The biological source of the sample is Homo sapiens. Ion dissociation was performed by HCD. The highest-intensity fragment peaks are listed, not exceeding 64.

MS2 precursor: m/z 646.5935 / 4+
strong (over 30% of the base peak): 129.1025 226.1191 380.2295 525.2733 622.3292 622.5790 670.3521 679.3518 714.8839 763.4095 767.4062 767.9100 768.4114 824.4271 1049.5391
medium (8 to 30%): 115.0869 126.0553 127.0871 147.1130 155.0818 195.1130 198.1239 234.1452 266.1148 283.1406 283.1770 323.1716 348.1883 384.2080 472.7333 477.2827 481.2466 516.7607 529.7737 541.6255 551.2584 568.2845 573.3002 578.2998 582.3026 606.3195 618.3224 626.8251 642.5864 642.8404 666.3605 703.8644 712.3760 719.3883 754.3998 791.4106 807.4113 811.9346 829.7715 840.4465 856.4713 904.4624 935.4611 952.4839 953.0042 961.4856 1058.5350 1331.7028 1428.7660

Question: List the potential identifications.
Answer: PPQGGNKPQGPPPPGKPQGPPPQGGSK (0.99)

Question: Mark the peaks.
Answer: int(GP-CO) (127.0871), y1-H2O (129.1025), y1 (147.1130), int(GP) (155.0818), b2 (195.1130), int(PQ-CO) (198.1239), int(PQ) (226.1191), y2 (234.1452), int(PQG) (283.1406), int(PGK) (283.1770), b3 (323.1716), y4 (348.1883), int(PPGK) (380.2295), y8^2+ (384.2080), b10-NH3^2+ (472.7333), int(PPPGK) (477.2827), b10^2+ (481.2466), y11-NH3^2+ (516.7607), y11^2+ (525.2733), b11^2+ (529.7737), y17^3+ (541.6255), b6 (551.2584), y6 (573.3002), b12^2+ (578.2998), int(PQGGNK) (582.3026), b19^3+ (606.3195), y26^4+ (622.3292), y26^4+ isotope (622.5790), b13^2+ (626.8251), y14^2+ (666.3605), y7 (670.3521), b7 (679.3518), b15^2+ (703.8644), y15^2+ (714.8839), y24^3+ (754.3998), y16^2+ (763.4095), y8 (767.4062), b16^2+ (767.9100), b16^2+ isotope (768.4114), y17^2+ (811.9346), y9 (824.4271), y18^2+ (840.4465), b9 (904.4624), y10-NH3 (935.4611), y10 (952.4839), y20^2+ (953.0042), b10 (961.4856), y11 (1049.5391), b11 (1058.5350), y14 (1331.7028), y15 (1428.7660)